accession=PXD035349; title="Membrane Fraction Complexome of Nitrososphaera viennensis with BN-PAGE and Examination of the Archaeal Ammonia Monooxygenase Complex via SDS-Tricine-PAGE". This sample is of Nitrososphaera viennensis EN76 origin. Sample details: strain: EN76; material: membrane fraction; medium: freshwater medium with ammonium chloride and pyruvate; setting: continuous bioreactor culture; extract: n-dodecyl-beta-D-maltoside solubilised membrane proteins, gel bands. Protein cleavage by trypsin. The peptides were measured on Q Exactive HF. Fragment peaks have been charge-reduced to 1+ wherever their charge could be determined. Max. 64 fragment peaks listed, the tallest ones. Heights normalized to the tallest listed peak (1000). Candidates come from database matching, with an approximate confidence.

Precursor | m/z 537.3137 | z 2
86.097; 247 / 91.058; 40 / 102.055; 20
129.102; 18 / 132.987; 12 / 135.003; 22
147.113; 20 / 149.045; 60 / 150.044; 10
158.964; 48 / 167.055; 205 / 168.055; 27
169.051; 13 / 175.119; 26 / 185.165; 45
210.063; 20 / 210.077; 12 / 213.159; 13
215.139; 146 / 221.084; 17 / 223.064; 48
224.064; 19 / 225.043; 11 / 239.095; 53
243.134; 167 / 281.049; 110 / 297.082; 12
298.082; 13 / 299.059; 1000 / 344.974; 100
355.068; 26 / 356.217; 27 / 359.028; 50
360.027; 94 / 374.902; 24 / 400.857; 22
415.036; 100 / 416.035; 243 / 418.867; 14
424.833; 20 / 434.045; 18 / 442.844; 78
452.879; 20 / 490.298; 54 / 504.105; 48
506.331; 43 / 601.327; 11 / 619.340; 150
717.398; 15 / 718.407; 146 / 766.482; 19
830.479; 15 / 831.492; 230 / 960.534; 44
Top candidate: LELVETTLR [near certain, 99%]
Modified residues: none; Chemical formula: C47H84N12O16; Calculated monoisotopic mass: 1072.6128 Da; Mass error: +0.0 ppm; Share of listed intensity explained: 31%; From protein: Uncharacterized protein (NVIE_017570, A0A060HLC3); Position in protein: 274-282; Protein's organism: Nitrososphaera viennensis
Assigned peaks: {"86.097": "imm L/I", "831.492": "y7", "243.134": "b2", "619.340": "y5", "215.139": "a2", "718.407": "y6", "490.298": "y4", "960.534": "y8", "356.217": "b3", "175.119": "y1", "102.055": "imm E", "601.327": "y5-H2O"}